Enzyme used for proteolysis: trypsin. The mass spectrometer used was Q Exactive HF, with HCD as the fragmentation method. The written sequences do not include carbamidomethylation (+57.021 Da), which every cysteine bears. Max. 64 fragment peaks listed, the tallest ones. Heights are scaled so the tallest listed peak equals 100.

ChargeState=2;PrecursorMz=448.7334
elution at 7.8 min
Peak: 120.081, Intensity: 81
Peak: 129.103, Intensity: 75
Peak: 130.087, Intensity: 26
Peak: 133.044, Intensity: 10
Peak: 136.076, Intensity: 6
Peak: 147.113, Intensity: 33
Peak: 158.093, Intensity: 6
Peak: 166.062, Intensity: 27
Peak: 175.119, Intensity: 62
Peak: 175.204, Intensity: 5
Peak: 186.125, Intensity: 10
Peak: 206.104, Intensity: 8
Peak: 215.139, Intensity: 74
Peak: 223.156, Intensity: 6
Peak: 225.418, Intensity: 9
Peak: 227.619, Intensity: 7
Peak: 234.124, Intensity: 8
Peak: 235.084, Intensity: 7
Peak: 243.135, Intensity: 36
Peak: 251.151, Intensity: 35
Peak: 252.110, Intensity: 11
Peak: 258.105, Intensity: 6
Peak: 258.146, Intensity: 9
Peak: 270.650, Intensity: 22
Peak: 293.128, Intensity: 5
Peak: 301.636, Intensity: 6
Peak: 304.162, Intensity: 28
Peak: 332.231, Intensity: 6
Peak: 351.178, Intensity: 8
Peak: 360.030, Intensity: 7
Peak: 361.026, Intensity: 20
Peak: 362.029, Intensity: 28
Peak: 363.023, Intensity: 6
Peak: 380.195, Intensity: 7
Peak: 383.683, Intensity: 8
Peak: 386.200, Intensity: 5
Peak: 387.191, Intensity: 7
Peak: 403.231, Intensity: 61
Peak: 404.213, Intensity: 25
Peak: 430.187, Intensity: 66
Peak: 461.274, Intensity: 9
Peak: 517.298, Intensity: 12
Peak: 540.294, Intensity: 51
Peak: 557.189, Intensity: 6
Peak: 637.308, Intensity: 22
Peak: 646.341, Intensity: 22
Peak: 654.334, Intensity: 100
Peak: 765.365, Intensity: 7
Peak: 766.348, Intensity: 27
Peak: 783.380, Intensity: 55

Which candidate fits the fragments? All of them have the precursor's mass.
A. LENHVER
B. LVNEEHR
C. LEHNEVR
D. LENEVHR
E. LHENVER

(A)
Matches among the b and y ions: 8 for A, 2 for B, 6 for C, 6 for D and 6 for E.

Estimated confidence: 99%
Explained peaks:
| m/z | ion |
|---|---|
| 158.093 | y1-17 |
| 175.119 | y1 |
| 215.139 | a2 |
| 243.135 | b2 |
| 252.110 | internal NH |
| 270.650 | y4^2+ |
| 304.162 | y2 |
| 351.178 | internal NHV |
| 383.683 | y6-17^2+ |
| 386.200 | y3-17 |
| 403.231 | y3 |
| 540.294 | y4 |
| 637.308 | y5-17 |
| 654.334 | y5 |
| 765.365 | y6-18 |
| 766.348 | y6-17 |
| 783.380 | y6 |